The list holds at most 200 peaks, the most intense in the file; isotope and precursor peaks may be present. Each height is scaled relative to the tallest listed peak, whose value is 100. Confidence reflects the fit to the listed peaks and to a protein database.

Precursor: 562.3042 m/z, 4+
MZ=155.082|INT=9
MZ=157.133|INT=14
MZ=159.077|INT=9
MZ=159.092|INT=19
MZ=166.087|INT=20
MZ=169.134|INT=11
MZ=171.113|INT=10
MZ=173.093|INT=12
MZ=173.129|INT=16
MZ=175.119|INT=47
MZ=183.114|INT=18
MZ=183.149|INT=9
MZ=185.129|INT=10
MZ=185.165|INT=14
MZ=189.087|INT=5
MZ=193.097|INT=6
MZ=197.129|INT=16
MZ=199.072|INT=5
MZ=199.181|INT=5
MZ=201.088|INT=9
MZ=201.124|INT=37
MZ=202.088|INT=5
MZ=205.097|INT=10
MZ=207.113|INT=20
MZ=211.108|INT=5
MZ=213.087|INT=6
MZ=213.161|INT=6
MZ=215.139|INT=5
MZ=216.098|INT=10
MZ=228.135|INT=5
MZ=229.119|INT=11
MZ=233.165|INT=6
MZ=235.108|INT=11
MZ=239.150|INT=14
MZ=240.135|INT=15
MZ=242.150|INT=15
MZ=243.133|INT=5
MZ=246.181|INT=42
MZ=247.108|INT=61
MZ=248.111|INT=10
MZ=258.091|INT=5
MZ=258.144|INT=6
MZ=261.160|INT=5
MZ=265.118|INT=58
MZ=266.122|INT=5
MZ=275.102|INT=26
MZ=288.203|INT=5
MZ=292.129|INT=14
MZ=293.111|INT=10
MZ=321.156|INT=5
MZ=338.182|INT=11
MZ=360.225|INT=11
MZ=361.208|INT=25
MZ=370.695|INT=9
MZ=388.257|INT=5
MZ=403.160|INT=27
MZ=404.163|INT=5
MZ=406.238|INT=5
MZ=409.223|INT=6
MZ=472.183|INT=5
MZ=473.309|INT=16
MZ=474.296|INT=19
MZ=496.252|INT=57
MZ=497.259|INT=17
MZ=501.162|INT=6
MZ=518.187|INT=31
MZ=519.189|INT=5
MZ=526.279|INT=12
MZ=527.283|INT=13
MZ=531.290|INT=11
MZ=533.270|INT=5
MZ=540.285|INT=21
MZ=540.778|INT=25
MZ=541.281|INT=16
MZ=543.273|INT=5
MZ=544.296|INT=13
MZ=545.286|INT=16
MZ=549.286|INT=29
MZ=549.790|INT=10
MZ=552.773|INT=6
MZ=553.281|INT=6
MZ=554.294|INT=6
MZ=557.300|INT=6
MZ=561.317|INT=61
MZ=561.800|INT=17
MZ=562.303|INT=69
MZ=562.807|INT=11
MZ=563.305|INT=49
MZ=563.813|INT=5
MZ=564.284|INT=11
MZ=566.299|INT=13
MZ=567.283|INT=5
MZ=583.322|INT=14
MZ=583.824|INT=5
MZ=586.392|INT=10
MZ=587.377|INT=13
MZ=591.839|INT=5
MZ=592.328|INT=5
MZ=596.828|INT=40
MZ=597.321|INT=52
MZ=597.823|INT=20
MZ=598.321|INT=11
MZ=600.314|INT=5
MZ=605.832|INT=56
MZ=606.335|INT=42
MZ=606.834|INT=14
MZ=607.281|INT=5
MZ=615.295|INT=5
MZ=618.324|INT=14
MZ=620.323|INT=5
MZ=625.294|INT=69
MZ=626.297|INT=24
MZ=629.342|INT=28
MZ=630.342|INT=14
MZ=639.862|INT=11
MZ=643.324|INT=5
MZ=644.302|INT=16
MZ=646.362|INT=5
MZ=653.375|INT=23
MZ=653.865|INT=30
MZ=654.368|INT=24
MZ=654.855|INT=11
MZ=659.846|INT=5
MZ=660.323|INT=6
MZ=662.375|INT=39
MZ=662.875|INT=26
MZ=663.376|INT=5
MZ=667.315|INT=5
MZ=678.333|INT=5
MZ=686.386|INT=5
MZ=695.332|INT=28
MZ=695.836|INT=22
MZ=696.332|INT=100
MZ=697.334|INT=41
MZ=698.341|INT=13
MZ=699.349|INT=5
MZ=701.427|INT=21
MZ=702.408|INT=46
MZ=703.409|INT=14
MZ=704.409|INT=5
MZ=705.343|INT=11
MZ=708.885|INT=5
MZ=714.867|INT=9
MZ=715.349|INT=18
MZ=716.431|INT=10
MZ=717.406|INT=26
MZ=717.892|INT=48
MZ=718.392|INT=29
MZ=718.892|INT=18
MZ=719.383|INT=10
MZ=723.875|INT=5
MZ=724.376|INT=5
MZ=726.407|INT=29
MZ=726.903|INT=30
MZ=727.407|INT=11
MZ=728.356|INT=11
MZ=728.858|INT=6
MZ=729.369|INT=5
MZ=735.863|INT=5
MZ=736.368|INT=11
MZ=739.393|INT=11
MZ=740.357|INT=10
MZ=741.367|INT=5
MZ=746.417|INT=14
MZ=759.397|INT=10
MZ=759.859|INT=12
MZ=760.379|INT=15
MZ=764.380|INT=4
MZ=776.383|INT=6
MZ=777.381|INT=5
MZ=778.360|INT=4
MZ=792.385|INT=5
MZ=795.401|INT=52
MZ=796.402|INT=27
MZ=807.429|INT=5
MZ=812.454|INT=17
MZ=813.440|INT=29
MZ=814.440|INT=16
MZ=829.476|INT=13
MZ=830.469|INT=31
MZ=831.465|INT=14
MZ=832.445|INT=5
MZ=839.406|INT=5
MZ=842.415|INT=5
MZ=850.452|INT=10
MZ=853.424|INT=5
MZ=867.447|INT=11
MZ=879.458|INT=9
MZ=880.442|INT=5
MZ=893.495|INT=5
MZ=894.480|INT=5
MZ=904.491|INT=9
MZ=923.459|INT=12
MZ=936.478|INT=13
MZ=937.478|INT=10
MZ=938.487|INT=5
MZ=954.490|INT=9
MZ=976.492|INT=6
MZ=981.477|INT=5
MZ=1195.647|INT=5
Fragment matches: 175.119 y1, 338.182 y2, 409.223 y3, 496.252 y4, 625.294 y5, 696.332 y6, 795.401 y7, 923.459 y8, 830.469 y15++, 549.286 b11++, 605.832 b12++, 662.375 b13++, 726.407 b14++, 321.156 y2-NH3, 607.281 y5-H2O, 879.458 y16-NH3++, 239.150 b2-H2O, 240.135 b2-NH3, 981.477 b10-NH3, 540.285 b11-H2O++, 540.778 b11-NH3++, 596.828 b12-H2O++, 597.321 b12-NH3++, 653.865 b13-NH3++, 717.892 b14-NH3++, 562.303 prec++++, 159.077 int AS, 169.134 int PV-CO, 171.113 int VA, 173.093 int AE-CO, 185.165 int VL-CO, 197.129 int PV, 201.088 int AE, 207.113 int AY-CO, 213.161 int VL, 216.098 int ASG, 228.135 int QV, 235.108 int AY, 242.150 int LQ, 497.259 y4 M+1, 541.281 b11-NH3++ M+1, 549.790 b11++ M+1, 597.823 b12-NH3++ M+1, 598.321 b12-NH3++ M+2, 606.335 b12++ M+1, 606.834 b12++ M+2, 626.297 y5 M+1, 654.368 b13-NH3++ M+1, 662.875 b13++ M+1, 663.376 b13++ M+2, 697.334 y6 M+1, 698.341 y6 M+2, 699.349 y6 M+3, 718.392 b14-NH3++ M+1, 718.892 b14-NH3++ M+2, 726.903 b14++ M+1, 727.407 b14++ M+2, 796.402 y7 M+1
Candidate: QKASGDSARPVLLQVAESAYR, probability 0.99
Elemental formula: C96H160N30O32
Share of listed intensity explained: 45%
Backbone bonds with an ion: 11 of 20
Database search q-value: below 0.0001
Protein: Electrogenic aspartate/glutamate antiporter SLC25A13, mitochondrial (SLC25A13, Q9UJS0)
Location: 311-331
Neutral mass: 2245.188 Da
Order taken from the database: Q1-D6, S7-V11

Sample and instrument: The study's record names Homo sapiens and Mus musculus. Experimental condition: strain: hiPSC-derived induced neurons; material: induced neurons; time: 3 weeks; extract: postsynaptic density fraction. Peptides were generated by digestion with trypsin. Fragmentation: HCD; instrument: Q Exactive.